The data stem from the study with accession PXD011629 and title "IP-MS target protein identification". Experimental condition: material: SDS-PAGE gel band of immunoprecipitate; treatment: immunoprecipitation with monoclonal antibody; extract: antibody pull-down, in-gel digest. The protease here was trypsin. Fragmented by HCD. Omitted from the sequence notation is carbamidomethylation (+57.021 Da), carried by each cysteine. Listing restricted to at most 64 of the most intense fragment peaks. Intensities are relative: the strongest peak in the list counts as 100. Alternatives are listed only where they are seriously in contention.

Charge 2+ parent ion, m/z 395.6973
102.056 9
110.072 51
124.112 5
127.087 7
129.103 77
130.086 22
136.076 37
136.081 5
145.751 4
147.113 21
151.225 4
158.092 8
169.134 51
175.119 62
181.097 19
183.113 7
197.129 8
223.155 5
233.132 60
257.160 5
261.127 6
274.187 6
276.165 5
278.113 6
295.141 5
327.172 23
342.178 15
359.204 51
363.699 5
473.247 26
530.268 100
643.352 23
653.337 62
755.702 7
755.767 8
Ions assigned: 175.119 [y1 +R] | 359.204 [y3 +PS] | 473.247 [y4 +N] | 530.268 [y5 +G] | 643.352 [y6 +L] | 261.127 [b2 +M[Oxidation]L] | 158.092 [y1-NH3] | 342.178 [y3-NH3] | 197.129 [b2-CH4SO] | 233.132 [a2] | 363.699 [precursor-CH4SO²⁺]
Proposed peptide: M[Oxidation]LGNPSR (0.99)
Theoretical neutral mass: 789.3803 Da | Precursor mass error: -0.3 ppm | Intensity explained: 45% | Backbone bonds with an ion: 5 of 6 | Source protein: Peptidyl-prolyl cis-trans isomerase FKBP8 (FKBP8, Q14318) | Residues: 367-373 | Measured neutral mass: 789.380 Da | Order taken from the database: P5-S6